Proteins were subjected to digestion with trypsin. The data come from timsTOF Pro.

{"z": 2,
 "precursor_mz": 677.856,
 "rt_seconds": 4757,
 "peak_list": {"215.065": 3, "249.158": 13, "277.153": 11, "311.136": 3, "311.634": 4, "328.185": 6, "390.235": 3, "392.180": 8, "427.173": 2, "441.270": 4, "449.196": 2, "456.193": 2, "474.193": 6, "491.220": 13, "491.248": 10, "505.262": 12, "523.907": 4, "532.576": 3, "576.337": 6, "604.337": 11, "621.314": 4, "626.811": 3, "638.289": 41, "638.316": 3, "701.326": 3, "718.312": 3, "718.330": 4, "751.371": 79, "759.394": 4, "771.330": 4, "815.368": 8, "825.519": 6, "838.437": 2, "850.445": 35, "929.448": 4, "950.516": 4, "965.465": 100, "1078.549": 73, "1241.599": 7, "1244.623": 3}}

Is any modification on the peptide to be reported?
Negative.

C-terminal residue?
Residue: arginine (R).

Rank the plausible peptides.
- LYIDVLFNSDR - high

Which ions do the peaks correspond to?
249.158 a2
277.153 b2
311.136 y5-NH3++
328.185 int. IDV
390.235 b3
392.180 int. YID
441.270 int. IDVL
474.193 y4-NH3
491.220 y4
491.248 int. YIDV
505.262 b4
576.337 a5
604.337 b5
621.314 y10++
638.289 y5
751.371 y6
850.445 y7
965.465 y8
1078.549 y9
1241.599 y10